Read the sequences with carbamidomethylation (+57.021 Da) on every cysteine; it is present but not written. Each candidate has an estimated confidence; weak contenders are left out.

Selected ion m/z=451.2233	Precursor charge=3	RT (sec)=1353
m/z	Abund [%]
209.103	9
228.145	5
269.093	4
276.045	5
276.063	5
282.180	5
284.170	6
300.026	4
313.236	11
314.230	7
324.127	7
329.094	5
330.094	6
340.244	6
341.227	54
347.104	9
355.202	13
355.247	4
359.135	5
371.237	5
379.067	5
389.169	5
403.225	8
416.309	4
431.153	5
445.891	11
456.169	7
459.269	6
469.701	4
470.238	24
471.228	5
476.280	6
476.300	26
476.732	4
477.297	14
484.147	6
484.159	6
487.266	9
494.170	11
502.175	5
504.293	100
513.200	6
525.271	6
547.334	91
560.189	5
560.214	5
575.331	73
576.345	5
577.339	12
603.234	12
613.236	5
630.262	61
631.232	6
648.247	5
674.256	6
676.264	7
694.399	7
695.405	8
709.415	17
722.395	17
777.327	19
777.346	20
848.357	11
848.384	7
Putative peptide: RALYAFCDAHK
Probability: 0.99
Mods: only the fixed ones; Molecular formula: C60H90N18O16S; Precursor error: -1.6 ppm; Bond coverage: 7 of 10; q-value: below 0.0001; Protein: Aminobutyraldehyde dehydrogenase (CCNA_03278, A0A0H3CB81); Species: Caulobacter vibrioides; Precursor neutral mass: 1350.648 Da
Identified fragments: 504.293 b4 | 547.334 a5 | 575.331 b5 | 630.262 y5 | 341.227 b3 | 470.238 y4 | 777.327 y6 | 722.395 b6 | 494.170 int AFCD | 313.236 a3 | 487.266 b4-NH3 | 209.103 int AH | 324.127 int DAH | 694.399 a6 | 848.384 y7 | 284.170 y2 | 484.159 int CDAH | 389.169 y6^2 | 613.236 y5-NH3 | 228.145 b2 | 276.063 int CD

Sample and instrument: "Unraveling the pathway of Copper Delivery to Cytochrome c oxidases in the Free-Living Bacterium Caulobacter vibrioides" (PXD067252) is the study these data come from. The sample comes from Caulobacter vibrioides NA1000. The sample: strain: NA1000; material: whole cells. The peptides result from digestion with trypsin. Instrument for these spectra: timsTOF Pro.